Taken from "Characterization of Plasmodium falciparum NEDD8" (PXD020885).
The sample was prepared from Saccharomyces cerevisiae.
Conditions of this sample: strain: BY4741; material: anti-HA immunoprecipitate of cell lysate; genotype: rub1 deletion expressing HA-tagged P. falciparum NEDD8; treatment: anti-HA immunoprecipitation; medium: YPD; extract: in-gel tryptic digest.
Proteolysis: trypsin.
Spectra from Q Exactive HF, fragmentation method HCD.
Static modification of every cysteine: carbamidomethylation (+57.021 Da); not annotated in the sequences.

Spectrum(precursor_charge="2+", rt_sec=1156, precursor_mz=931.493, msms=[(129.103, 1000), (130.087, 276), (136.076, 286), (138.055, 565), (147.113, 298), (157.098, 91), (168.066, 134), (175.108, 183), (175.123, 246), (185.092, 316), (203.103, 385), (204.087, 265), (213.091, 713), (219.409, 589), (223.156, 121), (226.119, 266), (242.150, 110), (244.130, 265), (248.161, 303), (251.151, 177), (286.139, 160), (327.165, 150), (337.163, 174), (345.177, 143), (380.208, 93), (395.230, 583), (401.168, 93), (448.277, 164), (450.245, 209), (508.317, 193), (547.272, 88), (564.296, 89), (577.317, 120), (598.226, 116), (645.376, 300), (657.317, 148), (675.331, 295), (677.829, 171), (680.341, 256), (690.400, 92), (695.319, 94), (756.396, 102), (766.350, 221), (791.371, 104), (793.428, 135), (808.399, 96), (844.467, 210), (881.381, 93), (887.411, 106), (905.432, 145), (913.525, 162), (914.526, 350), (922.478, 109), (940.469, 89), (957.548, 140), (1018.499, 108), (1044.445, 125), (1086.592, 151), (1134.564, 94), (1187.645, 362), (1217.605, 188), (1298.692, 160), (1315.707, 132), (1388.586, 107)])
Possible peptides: {"TTTDKQTEIAQHIFTK": "near certain"}
Calculated mass: 1860.9581 Da; Explained intensity: 58%; Source protein: Methionine--tRNA ligase, cytoplasmic (MES1, P00958); Protein's organism: Saccharomyces cerevisiae; Precursor neutral mass: 1860.971 Da
Fragment ions: y1-18 (129.103) | y1-17 (130.087) | y1 (147.113) | a2 (175.108) | b2-18 (185.092) | b2 (203.103) | internal-HI-28 (223.156) | internal-DK (244.130) | y2 (248.161) | internal-HI (251.151) | b3-18 (286.139) | internal-TDK-18 (327.165) | internal-AQH (337.163) | internal-TDK (345.177) | y3 (395.230) | b4-18 (401.168) | internal-IAQH (450.245) | y4 (508.317) | b5 (547.272) | y5 (645.376) | b6-18 (657.317) | b6 (675.331) | b12^2 (677.829) | y6-17 (756.396) | y7 (844.467) | b8-18 (887.411) | b8 (905.432) | precursor-18^2 (922.478) | y8 (957.548) | b9 (1018.499) | y9 (1086.592) | y10 (1187.645) | b11 (1217.605) | y11-17 (1298.692) | y11 (1315.707)